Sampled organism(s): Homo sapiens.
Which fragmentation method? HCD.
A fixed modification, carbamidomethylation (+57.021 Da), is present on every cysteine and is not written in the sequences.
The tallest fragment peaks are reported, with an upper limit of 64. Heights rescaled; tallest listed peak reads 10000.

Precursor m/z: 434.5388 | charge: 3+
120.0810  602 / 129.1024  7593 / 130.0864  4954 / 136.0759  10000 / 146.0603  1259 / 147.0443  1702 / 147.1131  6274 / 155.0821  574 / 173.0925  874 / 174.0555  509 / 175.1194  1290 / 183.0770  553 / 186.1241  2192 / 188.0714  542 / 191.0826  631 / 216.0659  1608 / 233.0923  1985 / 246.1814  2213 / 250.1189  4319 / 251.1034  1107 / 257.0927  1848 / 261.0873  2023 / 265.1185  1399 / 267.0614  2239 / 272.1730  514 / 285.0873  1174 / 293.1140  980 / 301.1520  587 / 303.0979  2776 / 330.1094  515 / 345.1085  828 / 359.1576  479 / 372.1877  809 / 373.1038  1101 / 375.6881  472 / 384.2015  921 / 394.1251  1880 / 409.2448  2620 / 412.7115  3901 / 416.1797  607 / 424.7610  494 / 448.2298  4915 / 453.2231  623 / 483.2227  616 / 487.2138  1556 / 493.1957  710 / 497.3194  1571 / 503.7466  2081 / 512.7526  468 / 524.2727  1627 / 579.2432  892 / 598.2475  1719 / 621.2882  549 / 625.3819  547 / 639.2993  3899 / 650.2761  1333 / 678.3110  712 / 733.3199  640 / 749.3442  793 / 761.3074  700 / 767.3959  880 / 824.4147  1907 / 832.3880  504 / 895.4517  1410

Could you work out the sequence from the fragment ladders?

At charge 3+, a precursor m/z of 434.5388 gives a neutral mass of 1300.595 Da.

y fragments, read from the C-terminus, starting with one water and one proton (19.018):
y1 147.1131: +128.0953 = K
y2 246.1814: +99.0683 = V
y3 409.2448: +163.0634 = Y
y4 524.2727: +115.0279 = D
y5 639.2993: +115.0266 = D
y6 767.3959: +128.0966 = K
y7 824.4147: +57.0188 = G
y8 895.4517: +71.0370 = A
Last y ion to whole peptide (MH+): 406.15 = an open gap

So far the sequence reads {406.15}AGKDDYVK, with masses in place of the unread parts.

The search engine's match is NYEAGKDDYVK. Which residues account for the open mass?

NYE weighs 406.149, for the gap of 406.15.
Its calculated mass is 1300.594 Da, and the precursor gives 1300.595.

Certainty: 0.99
Peaks accounted for:
129.1024: y1-18
130.0864: y1-17
136.0759: imm(Y)
147.1131: y1
186.1241: int. GK
246.1814: y2
250.1189: a2
261.0873: b2-17
265.1185: int. YE-28
293.1140: int. YE
301.1520: int. GKD
359.1576: int. KDD
372.1877: int. AGKD
375.6881: y6-17^2
384.2015: y6^2
394.1251: int. DDY
409.2448: y3
412.7115: y7^2
416.1797: int. GKDD
448.2298: y8^2
493.1957: int. DDYV
503.7466: y9-18^2
512.7526: y9^2
524.2727: y4
621.2882: y5-18
639.2993: y5
761.3074: b7-17
767.3959: y6
824.4147: y7
895.4517: y8